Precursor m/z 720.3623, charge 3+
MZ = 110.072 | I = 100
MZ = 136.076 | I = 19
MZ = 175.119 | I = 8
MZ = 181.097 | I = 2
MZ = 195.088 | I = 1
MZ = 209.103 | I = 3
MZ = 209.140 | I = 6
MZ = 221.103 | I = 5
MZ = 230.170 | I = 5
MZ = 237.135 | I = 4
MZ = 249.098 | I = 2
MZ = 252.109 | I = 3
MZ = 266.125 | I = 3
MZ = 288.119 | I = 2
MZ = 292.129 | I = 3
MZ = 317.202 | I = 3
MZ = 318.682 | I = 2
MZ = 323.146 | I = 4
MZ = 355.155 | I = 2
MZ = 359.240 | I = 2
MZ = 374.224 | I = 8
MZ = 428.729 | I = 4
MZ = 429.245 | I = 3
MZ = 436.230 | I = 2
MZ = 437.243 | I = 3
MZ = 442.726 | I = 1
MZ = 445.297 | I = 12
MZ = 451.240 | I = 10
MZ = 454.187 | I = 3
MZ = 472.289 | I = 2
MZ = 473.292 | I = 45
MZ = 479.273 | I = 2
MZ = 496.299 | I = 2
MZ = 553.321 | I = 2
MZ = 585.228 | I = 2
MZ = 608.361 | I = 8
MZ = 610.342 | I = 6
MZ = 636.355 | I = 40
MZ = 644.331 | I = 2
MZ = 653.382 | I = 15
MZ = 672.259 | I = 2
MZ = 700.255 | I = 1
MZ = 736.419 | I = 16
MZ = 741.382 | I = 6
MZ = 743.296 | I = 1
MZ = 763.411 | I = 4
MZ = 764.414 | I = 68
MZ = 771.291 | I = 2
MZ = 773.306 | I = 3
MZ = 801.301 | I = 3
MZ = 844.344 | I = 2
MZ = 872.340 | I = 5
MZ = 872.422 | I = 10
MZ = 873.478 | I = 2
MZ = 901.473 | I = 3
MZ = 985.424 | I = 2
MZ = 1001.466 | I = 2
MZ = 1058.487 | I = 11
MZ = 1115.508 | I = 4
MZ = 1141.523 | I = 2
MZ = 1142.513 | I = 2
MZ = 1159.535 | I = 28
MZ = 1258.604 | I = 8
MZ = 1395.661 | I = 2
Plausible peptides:
1) [TMT6plex]-SGVYQHVTGEMMGGHAIR (0.99)
PTMs: a TMT 6/10/11-plex tag on the N-terminus
Elemental formula: C89[13C]4H148N27[15N]O27S2
Monoisotopic mass: 2158.0615 Da
Error: +1.7 ppm
Share of listed intensity explained: 86%
Bond coverage: 16 of 17
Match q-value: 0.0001
Protein: Cathepsin B (CTSB, P07858)
Taxon: Homo sapiens
Neutral mass: 2158.065 Da
Order not shown by the fragments: A16-I17
Peak annotations: 175.119 [y1], 359.240 [y3], 496.299 [y4], 553.321 [y5], 610.342 [y6], 741.382 [y7], 872.422 [y8], 1001.466 [y9], 1058.487 [y10], 1159.535 [y11], 1258.604 [y12], 1395.661 [y13], 317.202 [b1], 374.224 [b2], 473.292 [b3], 636.355 [b4], 764.414 [b5], 901.473 [b6], 451.240 [b6²⁺], 644.331 [b10²⁺], 479.273 [y4-NH3], 1141.523 [y11-H2O], 1142.513 [y11-NH3], 442.726 [b6-NH3²⁺], 445.297 [a3], 608.361 [a4], 736.419 [a5], 873.478 [a6], 195.088 [int GH], 209.103 [int HA], 209.140 [int HV-CO], 237.135 [int HV], 252.109 [int GGH], 266.125 [int QH], 288.119 [int TGE], 292.129 [int YQ], 323.146 [int GGHA], 110.072 [imm(H)], 136.076 [imm(Y)], 230.170 [tag ion]

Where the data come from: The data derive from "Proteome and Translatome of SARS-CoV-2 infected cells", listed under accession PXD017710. Species sampled: Homo sapiens. The sample: run type: fraction series; material: cells; fraction: 8. Digestion enzyme: trypsin. MS/MS on Q Exactive HF, fragmentation by HCD.